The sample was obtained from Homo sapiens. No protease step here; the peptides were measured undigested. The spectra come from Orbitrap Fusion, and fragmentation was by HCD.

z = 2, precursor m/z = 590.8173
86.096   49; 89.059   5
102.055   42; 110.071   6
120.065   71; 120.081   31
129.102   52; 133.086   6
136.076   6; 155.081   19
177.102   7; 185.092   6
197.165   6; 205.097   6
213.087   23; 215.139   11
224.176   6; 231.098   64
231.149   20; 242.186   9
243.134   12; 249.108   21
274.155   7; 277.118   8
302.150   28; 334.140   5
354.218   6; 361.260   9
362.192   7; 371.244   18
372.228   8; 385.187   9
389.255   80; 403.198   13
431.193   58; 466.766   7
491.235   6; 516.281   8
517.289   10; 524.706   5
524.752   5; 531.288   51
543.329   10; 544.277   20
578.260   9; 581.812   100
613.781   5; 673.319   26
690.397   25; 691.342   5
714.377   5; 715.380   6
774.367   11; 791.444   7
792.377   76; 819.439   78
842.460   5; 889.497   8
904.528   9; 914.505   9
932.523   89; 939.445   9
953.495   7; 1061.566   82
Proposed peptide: KLFPGFEIET
Conf.: secure, 99%
Competing matches: none
Modifications: none
Explained intensity: 83%
From protein: Asparagine synthetase [glutamine-hydrolyzing] (ASNS, P08243)
Neutral mass: 1179.620 Da
Interpreted peaks: imm. L/I 86.10, y_1-H2O 102.06, y_1 120.07, imm. F 120.08, int PG 155.08, int GF-CO 177.10, int GF 205.10, int EI-CO 215.14, b_2-H2O 224.18, y_2-H2O 231.10, b_2 242.19, int EI 243.13, y_2 249.11, int FE 277.12, int FPG 302.15, int GFE 334.14, a_3 361.26, y_3 362.19, b_3-H2O 371.24, b_3-NH3 372.23, b_3 389.26, int PGFE 431.19, b_8(2+) 466.77, y_4 491.24, b_9(2+) 531.29, b_5 543.33, int PGFEI 544.28, parent-H2O(2+) 581.81, int PGFEIE 673.32, b_6 690.40, y_7-H2O 774.37, a_7 791.44, y_7 792.38, b_7 819.44, a_8 904.53, b_8-H2O 914.51, b_8 932.52, y_8 939.45, b_9 1061.57